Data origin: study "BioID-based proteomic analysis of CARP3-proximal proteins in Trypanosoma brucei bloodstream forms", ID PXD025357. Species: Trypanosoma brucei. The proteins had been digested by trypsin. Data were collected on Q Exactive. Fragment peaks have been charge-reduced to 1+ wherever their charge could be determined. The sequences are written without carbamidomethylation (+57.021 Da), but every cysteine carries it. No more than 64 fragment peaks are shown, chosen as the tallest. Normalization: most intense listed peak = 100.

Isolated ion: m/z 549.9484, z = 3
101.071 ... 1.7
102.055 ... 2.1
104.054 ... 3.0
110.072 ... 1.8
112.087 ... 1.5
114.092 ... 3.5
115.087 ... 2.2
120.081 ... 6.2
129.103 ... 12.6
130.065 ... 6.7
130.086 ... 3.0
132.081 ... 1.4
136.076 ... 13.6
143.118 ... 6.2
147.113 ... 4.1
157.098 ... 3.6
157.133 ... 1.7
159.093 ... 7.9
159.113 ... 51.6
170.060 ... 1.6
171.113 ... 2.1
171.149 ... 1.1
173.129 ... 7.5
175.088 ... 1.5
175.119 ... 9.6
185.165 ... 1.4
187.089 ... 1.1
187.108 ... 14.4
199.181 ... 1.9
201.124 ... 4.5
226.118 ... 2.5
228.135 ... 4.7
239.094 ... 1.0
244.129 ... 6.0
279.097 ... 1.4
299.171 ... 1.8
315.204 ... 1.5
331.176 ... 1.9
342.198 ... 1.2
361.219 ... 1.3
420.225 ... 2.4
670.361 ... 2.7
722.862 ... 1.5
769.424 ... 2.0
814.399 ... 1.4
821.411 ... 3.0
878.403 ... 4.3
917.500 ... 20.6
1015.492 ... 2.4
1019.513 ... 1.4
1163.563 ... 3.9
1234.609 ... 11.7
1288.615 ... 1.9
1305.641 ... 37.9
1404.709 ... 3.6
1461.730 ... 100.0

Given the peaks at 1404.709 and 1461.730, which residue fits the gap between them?
It works out to 57.021, which fits glycine (G) (residue mass 57.021).

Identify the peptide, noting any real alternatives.
SVGVAAMDMVNEIRR [very high]

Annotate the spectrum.
175.12 y1 +R, 917.50 y7, 1163.56 y9 +MD, 1234.61 y10 +A, 1305.64 y11 +A, 1404.71 y12 +V, 1461.73 y13 +G, 187.11 b2 +SV, 244.13 b3 +G, 670.36 y5-NH3, 1015.49 y8-NH3, 1288.62 y11-NH3, 722.86 y13-NH3++, 226.12 b3-H2O, 159.11 a2, 129.10 VG-CO internal, 143.12 VA-CO internal, 157.10 VG internal, 171.11 VA internal, 228.14 GVA internal, 299.17 GVAA internal, 102.06 imm E, 104.05 imm M, 112.09 imm R-NH3